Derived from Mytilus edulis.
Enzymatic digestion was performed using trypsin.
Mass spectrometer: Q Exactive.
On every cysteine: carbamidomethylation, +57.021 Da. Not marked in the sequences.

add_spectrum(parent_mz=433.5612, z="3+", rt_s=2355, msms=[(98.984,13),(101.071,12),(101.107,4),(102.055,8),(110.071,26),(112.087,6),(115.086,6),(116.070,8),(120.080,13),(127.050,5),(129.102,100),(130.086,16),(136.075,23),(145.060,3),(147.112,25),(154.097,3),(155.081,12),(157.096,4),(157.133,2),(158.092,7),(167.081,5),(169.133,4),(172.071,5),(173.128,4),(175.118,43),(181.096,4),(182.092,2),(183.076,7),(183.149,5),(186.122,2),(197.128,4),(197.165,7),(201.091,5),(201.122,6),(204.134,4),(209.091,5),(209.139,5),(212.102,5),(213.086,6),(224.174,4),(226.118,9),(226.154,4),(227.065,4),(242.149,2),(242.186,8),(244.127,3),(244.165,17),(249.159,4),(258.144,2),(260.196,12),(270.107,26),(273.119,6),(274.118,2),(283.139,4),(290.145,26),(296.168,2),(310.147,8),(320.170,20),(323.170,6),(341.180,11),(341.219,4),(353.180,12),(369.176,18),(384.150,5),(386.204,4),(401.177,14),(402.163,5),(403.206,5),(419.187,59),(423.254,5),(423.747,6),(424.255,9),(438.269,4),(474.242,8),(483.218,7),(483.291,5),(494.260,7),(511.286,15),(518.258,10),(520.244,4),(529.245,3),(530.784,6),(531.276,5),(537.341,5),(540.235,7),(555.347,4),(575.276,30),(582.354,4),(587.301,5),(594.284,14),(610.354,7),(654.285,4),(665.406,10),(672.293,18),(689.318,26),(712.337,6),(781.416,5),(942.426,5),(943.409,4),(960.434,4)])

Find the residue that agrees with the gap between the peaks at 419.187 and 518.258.
Spacing 99.071 -> valine (V), residue mass 99.068.

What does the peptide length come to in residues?
12 amino acid residues.

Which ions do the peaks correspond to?
175.118 = y1 | 290.145 = y2 | 419.187 = y3 | 518.258 = y4 | 575.276 = y5 | 689.318 = y6 | 960.434 = y9 | 529.245 = y10++ | 242.186 = b2 | 511.286 = b5 | 610.354 = b6 | 781.416 = b8 | 158.092 = y1-NH3 | 273.119 = y2-NH3 | 401.177 = y3-H2O | 402.163 = y3-NH3 | 201.091 = y3-H2O++ | 672.293 = y6-NH3 | 942.426 = y9-H2O | 943.409 = y9-NH3 | 520.244 = y10-H2O++ | 224.174 = b2-H2O | 494.260 = b5-NH3 | 101.107 = a1 | 483.291 = a5 | 270.107 = internal PN(deam)G | 369.176 = internal PN(deam)GV | 483.218 = internal PN(deam)GVN | 102.055 = immonium E | 112.087 = immonium R-NH3

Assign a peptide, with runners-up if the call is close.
{"KIPN(deam)GVNGVEDR": "strong, 90%"}

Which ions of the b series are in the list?
b2, b5, b6 and b8.

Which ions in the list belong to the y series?
y1, y2, y3, y4, y5, y6, y9 and y10.

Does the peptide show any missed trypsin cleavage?
The count is 1, after K1.

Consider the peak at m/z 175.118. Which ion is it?
The ion observed at m/z 175.118 is y1. It represents the last residue (R), charge 1+.